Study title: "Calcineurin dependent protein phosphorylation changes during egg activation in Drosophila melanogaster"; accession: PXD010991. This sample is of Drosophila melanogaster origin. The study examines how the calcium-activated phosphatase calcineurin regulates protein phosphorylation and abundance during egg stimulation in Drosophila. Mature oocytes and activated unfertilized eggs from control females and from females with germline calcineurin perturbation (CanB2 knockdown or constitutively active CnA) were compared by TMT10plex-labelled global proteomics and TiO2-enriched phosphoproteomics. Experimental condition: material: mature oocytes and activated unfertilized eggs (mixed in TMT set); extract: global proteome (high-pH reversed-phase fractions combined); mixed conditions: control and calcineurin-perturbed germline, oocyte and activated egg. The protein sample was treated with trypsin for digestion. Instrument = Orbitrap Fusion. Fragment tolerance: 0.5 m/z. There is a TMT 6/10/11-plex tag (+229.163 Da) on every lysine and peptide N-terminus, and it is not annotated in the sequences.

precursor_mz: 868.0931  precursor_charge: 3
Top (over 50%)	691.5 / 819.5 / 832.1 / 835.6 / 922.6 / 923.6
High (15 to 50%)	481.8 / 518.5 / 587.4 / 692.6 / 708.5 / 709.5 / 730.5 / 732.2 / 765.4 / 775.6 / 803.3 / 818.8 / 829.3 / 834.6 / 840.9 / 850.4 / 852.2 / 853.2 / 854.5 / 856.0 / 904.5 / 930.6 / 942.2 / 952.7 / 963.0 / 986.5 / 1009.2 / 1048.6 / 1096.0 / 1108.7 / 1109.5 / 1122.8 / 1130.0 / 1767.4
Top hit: HNNIGGGGGN[Deamidated]GNSNSISGSSNNK
Certainty: 55%
Next best: HNNIGGGGGNGNSN[Deamidated]SISGSSNNK (prob. 10%); HNNIGGGGGNGN[Deamidated]SNSISGSSNNK (prob. 5%)
Measured neutral mass: 2601.257 Da
Matched peaks for the first candidate: 518.5 [y8++]; 691.5 [y4+]; 692.6 [y4+ isotope]; 708.5 [b4+]; 709.5 [b4+ isotope]; 732.2 [b14-H2O++]; 765.4 [b5+]; 775.6 [b15-H2O++]; 832.1 [b16-H2O++]; 835.6 [y6+]; 840.9 [b16++]; 922.6 [y7+]; 923.6 [y7+ isotope]; 1108.7 [b10+]; 1109.5 [b10+ isotope]; 1122.8 [y9+]